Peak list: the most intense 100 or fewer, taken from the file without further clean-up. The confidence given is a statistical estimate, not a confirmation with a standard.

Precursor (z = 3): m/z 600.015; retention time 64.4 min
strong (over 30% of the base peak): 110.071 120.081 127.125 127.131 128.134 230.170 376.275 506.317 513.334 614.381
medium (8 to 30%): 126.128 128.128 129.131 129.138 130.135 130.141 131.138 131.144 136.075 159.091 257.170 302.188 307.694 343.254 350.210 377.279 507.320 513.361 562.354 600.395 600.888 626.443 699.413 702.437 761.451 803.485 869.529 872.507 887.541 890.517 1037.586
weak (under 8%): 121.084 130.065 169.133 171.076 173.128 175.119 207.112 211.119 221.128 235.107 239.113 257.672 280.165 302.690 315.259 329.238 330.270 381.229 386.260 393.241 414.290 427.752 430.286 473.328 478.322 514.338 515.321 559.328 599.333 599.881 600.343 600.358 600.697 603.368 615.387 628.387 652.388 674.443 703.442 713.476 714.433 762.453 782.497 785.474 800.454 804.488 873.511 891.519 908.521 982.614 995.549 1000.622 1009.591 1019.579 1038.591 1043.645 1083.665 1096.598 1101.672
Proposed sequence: [+229.1629]-LYPVTSFFTHK[+229.1629] 0.99
Calculated monoisotopic mass: 1797.0231 Da | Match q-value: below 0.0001 | Residues whose order the peaks leave open: none
Fragment annotation: 110.071 immonium H, 120.081 immonium F, 121.084 immonium F iso1, 126.128 reporter, 127.125 reporter, 127.131 reporter, 128.128 reporter, 128.134 reporter, 129.131 reporter, 129.138 reporter, 130.135 reporter, 130.141 reporter, 131.138 reporter, 131.144 reporter, 136.075 immonium Y, 207.112 int SF-CO, 211.119 int TH-CO, 230.170 whole tag, 235.107 int SF, 239.113 int TH, 257.170 y2^2, 257.672 y2^2 iso1, 307.694 y3^2, 315.259 a1, 343.254 b1, 376.275 y1, 377.279 y1 iso1, 381.229 y4^2, 478.322 a2, 506.317 b2, 507.320 b2 iso1, 513.334 y2, 514.338 y2 iso1, 603.368 b3, 614.381 y3, 615.387 y3 iso1, 674.443 a4, 702.437 b4, 703.442 b4 iso1, 761.451 y4, 762.453 y4 iso1, 785.474 b5-H2O, 803.485 b5, 804.488 b5 iso1, 872.507 b6-H2O, 873.511 b6-H2O iso1, 890.517 b6, 891.519 b6 iso1, 908.521 y5, 995.549 y6, 1009.591 a7, 1019.579 b7-H2O, 1037.586 b7, 1038.591 b7 iso1, 1096.598 y7

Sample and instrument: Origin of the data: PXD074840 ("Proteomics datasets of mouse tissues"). Sample origin: Mus musculus. Tissue-resolved proteome and N-glycoproteome atlas of adult male and female C57BL/6N mice across many tissues. Each tissue was analysed as a TMT 11-plex set of five males and five females plus a pooled reference. Experimental condition: strain: C57BL/6N; sex: male and female mixed in TMT set. The protease used was trypsin. Spectra were acquired by HCD fragmentation; the instrument was Orbitrap Exploris 240.